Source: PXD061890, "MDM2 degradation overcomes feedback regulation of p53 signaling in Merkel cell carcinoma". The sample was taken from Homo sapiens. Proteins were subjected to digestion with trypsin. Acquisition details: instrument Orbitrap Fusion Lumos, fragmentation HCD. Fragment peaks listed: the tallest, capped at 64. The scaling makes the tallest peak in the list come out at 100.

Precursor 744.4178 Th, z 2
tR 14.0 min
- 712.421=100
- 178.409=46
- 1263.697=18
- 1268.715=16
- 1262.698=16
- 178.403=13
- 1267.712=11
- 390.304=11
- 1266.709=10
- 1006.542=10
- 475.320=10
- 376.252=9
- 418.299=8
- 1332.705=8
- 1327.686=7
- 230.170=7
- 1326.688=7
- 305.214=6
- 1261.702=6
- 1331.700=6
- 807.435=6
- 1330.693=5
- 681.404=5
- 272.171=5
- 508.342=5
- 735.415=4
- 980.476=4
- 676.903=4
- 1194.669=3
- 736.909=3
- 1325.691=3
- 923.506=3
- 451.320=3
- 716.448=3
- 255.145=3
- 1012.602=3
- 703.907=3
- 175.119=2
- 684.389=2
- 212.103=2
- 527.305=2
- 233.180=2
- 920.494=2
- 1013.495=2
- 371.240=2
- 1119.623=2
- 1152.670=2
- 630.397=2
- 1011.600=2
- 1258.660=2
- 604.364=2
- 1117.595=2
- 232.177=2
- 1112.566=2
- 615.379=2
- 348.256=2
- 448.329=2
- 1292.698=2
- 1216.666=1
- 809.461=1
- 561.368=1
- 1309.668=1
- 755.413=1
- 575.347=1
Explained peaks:
| m/z | ion |
|---|---|
| 175.119 | y1 +R |
| 272.171 | y2 +P |
| 371.240 | y3 +V |
| 681.404 | y6 +PNV |
| 809.461 | y7 +Q |
| 923.506 | y8 +N |
| 418.299 | b1 +(tmtpro)-I |
| 807.435 | b4 +M(ox)NQ |
| 1117.595 | b7 +PNV |
| 1216.666 | b8 +V |
| 255.145 | y2-NH3 |
| 1006.542 | y9-CH4SO |
| 615.379 | b3-CH4SO |
| 1152.670 | b8-CH4SO |
| 390.304 | a1 |
| 712.421 | parent-CH4SO²⁺ |
| 735.415 | parent-H2O²⁺ |
| 305.214 | whole tag |
Sequence: (tmtpro)-IM(ox)NQPNVVPR, more likely than not
Neutral mass: 1486.821 Da